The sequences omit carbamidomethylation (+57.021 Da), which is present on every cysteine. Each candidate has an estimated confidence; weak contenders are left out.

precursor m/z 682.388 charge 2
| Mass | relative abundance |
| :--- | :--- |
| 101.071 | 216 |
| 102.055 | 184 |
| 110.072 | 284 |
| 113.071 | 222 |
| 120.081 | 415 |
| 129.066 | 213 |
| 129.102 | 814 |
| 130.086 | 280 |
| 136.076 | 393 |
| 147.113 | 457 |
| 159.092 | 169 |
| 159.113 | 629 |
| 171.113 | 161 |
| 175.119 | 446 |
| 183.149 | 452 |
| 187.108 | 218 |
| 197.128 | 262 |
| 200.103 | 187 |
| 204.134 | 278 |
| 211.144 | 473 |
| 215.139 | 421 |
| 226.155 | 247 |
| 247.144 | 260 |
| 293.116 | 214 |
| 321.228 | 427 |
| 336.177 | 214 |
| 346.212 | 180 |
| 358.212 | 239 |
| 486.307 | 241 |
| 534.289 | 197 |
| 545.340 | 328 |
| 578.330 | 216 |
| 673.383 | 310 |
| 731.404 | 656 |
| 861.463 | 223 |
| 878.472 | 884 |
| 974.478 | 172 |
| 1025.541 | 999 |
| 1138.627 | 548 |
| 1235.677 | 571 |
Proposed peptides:
- KPLFFGEGTVLR	secure, 99%
PTMs: none | Monoisotopic mass: 1362.7660 Da | Share of listed intensity explained: 52% | Bond coverage: 7 of 11 | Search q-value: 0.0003 | Protein match: 5'-nucleotidase, cytosolic IIb (nt5c2b, A0A8C4IGP8) | Location: 309-320 | Protein's organism: Dicentrarchus labrax | Order not fixed by the main ion series: G6-E7, G8-L11
Fragment annotation: 175.12 (y1) | 545.34 (y5) | 731.40 (y7) | 878.47 (y8) | 1025.54 (y9) | 1138.63 (y10) | 1235.68 (y11) | 226.16 (b2) | 486.31 (b4) | 321.23 (b3-H2O) | 673.38 (p-H2O++) | 183.15 (internal PL-CO) | 211.14 (internal PL) | 358.21 (internal PLF) | 102.06 (imm. E) | 120.08 (imm. F)

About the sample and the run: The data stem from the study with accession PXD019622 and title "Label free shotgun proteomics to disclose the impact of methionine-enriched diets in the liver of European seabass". Derived from Dicentrarchus labrax. The sample: material: liver; time: 85 days of feeding. Protease: trypsin. The instrument was Q Exactive.